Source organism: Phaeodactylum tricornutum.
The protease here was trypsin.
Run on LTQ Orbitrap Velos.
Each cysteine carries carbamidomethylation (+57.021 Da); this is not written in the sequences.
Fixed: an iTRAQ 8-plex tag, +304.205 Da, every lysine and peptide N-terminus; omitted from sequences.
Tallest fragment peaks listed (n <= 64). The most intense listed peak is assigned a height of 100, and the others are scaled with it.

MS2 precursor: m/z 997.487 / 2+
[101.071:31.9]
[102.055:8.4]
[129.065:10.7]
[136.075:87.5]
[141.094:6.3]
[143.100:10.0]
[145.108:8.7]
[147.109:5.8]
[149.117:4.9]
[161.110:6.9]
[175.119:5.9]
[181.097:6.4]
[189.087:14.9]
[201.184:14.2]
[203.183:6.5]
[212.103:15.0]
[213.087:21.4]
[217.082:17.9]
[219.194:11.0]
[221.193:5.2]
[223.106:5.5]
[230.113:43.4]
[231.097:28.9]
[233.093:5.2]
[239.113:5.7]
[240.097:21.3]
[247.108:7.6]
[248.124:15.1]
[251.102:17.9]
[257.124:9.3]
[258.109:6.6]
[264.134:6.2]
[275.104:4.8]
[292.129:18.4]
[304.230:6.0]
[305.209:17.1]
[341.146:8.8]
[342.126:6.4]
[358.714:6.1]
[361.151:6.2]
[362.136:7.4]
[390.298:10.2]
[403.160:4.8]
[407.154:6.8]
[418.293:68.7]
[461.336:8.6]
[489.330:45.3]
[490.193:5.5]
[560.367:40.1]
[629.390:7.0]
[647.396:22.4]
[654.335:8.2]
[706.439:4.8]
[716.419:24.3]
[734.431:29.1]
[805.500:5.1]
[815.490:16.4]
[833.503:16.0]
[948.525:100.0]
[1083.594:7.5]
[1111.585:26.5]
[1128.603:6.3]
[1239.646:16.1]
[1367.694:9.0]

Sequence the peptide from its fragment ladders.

Taking the precursor at m/z 997.487 with its charge of 2+, we get a neutral mass of 1992.959 Da.

b series, reading in from the N-terminus, initial value a proton (1.007):
b1 418.293: +417.286 = L/I with the terminal +304.21
b2 489.330: +71.037 = A
b3 560.367: +71.037 = A
b4 647.396: +87.029 = S
b5 734.431: +87.035 = S
b6 833.503: +99.072 = V
b7 948.525: +115.022 = D
b8 1111.585: +163.060 = Y
b9 1239.646: +128.061 = Q
b10 1367.694: +128.048 = Q
Gap between the last b ion and the whole peptide (MH+, less water): 608.26 = residues left unassigned

These singly charged ions give only part of the sequence: LAASSVDYQQ<608.26>. Any L could be I.

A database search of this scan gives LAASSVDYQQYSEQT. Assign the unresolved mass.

608.26 Da is YSEQT, whose residues add up to 608.244.
Total: 1992.958 Da calculated, 1992.959 Da from the precursor.

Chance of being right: 99%
Matched peaks:
948.525 → b7
136.075 → imm. Y
418.293 → b1
489.330 → b2
230.113 → y2-18
560.367 → b3
101.071 → imm. Q
734.431 → b5
231.097 → y2-17
1111.585 → b8
716.419 → b5-18
647.396 → b4
240.097 → internal-EQ-18
292.129 → internal-YQ
251.102 → internal-YS
217.082 → internal-SE
305.209 → tag ion
815.490 → b6-18
1239.646 → b9
833.503 → b6
248.124 → y2
189.087 → internal-SE-28
390.298 → a1
257.124 → internal-QQ
1367.694 → b10
461.336 → a2
102.055 → y1-18
1083.594 → a8
629.390 → b4-18
407.154 → internal-DYQ
258.109 → internal-EQ
264.134 → internal-YQ-28
223.106 → internal-YS-28
805.500 → a6
706.439 → a5